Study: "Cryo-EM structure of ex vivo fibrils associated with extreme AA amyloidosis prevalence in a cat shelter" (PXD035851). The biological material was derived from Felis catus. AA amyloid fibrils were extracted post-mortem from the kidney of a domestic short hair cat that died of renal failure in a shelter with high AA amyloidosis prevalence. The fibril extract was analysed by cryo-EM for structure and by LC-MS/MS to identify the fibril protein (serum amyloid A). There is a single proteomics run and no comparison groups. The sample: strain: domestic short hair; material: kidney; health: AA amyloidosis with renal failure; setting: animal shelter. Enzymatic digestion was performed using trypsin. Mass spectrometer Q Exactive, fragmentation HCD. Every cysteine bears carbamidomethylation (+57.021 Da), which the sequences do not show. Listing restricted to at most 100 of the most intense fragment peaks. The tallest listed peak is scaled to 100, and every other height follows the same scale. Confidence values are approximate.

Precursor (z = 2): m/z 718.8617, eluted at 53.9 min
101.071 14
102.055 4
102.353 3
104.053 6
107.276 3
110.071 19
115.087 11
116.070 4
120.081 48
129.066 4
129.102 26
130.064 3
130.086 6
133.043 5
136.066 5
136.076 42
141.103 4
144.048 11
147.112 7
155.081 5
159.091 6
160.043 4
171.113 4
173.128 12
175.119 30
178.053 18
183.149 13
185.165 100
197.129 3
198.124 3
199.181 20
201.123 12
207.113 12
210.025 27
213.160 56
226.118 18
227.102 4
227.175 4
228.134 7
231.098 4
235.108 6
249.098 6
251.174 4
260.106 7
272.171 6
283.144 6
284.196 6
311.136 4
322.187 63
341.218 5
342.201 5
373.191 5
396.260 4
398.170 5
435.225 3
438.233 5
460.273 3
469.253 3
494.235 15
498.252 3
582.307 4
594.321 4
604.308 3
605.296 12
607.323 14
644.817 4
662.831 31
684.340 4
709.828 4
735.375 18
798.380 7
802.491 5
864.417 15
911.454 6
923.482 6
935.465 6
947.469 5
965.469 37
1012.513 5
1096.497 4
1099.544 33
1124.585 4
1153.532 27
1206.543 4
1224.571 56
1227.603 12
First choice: LVAGMTEQLGDFR (very strong)
Intensity explained: 52%; Cleavages seen: 10 of 12; Protein's organism: Felis catus; Order not shown by the fragments: L1-V2, G10-D11
Fragment matches: 101.07 Q immonium; 102.06 E immonium; 104.05 M immonium; 120.08 F immonium; 129.07 int. AG; 171.11 int. VA; 175.12 y1; 185.17 a2; 213.16 b2; 228.13 int. VAG; 231.10 int. TE; 260.11 int. AGM; 284.20 b3; 322.19 y2; 341.22 b4; 494.24 y4; 607.32 y5; 684.34 b7-H2O; 735.38 y6; 864.42 y7; 947.47 y8-H2O; 965.47 y8; 1096.50 y9; 1153.53 y10; 1206.54 y11-H2O; 1224.57 y11